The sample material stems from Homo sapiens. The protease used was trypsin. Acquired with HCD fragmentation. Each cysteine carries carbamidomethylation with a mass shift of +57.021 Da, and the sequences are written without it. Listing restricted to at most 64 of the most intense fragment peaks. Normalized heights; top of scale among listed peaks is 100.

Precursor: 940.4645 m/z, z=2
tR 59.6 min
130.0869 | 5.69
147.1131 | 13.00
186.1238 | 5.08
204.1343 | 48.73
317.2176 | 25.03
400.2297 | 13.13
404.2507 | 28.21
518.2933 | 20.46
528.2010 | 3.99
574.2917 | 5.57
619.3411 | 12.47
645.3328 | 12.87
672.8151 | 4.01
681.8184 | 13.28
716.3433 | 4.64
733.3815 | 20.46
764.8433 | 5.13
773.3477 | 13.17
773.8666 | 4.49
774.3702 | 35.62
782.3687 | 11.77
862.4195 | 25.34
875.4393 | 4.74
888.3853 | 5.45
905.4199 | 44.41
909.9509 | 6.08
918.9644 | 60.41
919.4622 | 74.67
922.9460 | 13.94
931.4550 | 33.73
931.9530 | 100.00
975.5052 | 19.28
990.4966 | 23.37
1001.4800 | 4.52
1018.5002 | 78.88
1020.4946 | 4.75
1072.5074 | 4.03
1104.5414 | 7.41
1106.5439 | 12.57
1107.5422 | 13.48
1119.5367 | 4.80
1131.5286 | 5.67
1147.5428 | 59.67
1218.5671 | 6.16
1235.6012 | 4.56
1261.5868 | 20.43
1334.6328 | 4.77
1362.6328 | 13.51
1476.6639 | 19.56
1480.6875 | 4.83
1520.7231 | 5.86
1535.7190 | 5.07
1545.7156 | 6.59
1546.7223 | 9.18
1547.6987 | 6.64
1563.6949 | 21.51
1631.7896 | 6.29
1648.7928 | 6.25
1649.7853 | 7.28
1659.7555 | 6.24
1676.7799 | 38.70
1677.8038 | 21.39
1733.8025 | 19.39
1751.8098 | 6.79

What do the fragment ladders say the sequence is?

Taking the precursor at m/z 940.4645 with its charge of 2+, we get a neutral mass of 1878.914 Da.

Here is the y series, read from the C-terminus and starting from water plus a proton (19.018):
y1 147.1131: +128.0953 = K
y2 204.1343: +57.0212 = G
y3 317.2176: +113.0833 = L/I
y4 404.2507: +87.0331 = S
y5 518.2933: +114.0426 = N
y6 619.3411: +101.0478 = T
y7 733.3815: +114.0404 = N
y8 862.4195: +129.0380 = E
y9 975.5052: +113.0857 = L/I
y10 1106.5439: +131.0387 = M
y11 1235.6012: +129.0573 = E
y 1480.6875: +245.0863 = perhaps M + N (order unknown)
From the last y ion up to MH+: 399.23 = unidentified residues

b series, read from the N-terminus, starting from a proton (1.007):
b 400.2297: +399.2224 = unidentified residues
b 574.2917: +174.0620 = a gap consistent with S + S
b 645.3328: +71.0411 = A
b 774.3702: +129.0374 = E
b 905.4199: +131.0497 = M
b 1018.5002: +113.0803 = L/I
b 1147.5428: +129.0426 = E
b 1261.5868: +114.0440 = N
b 1362.6328: +101.0460 = T
b 1476.6639: +114.0311 = N
b 1563.6949: +87.0310 = S
b 1676.7799: +113.0850 = L/I
b 1733.8025: +57.0226 = G
From the end of the b ladder to the whole peptide (MH+, less water): 128.11 = K

Partial sequence: [399.2224 Da][174.0620 Da]AEMLENTNSLGK. I and L are not distinguished.

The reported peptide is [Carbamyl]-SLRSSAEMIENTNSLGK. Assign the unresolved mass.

- [Carbamyl]-SLR: calculated 399.223, observed 399.2224
- SS: calculated 174.064, observed 174.0620
Its calculated mass is 1878.911 Da, and the precursor gives 1878.914.

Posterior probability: 0.99
Matched peaks: 130.0869 y1-NH3, 147.1131 y1, 186.1238 y2-H2O, 204.1343 y2, 317.2176 y3, 400.2297 b3, 404.2507 y4, 518.2933 y5, 574.2917 b5, 619.3411 y6, 645.3328 b6, 672.8151 b12-H2O^2+, 681.8184 b12^2+, 716.3433 y7-NH3, 733.3815 y7, 773.3477 b14-H2O^2+, 774.3702 b7, 782.3687 b14^2+, 862.4195 y8, 875.4393 y16^2+, 888.3853 b8-NH3, 905.4199 b8, 931.4550 precursor-H2O^2+, 931.9530 precursor-NH3^2+, 975.5052 y9, 990.4966 a9, 1001.4800 b9-NH3, 1018.5002 b9, 1106.5439 y10, 1107.5422 y10 isotope, 1119.5367 a10, 1147.5428 b10, 1218.5671 y11-NH3, 1235.6012 y11, 1261.5868 b11, 1334.6328 a12, 1362.6328 b12, 1476.6639 b13, 1480.6875 y14, 1535.7190 a14, 1545.7156 b14-H2O, 1546.7223 b14-H2O isotope, 1563.6949 b14, 1648.7928 a15, 1649.7853 a15 isotope, 1659.7555 b15-NH3, 1676.7799 b15, 1733.8025 b16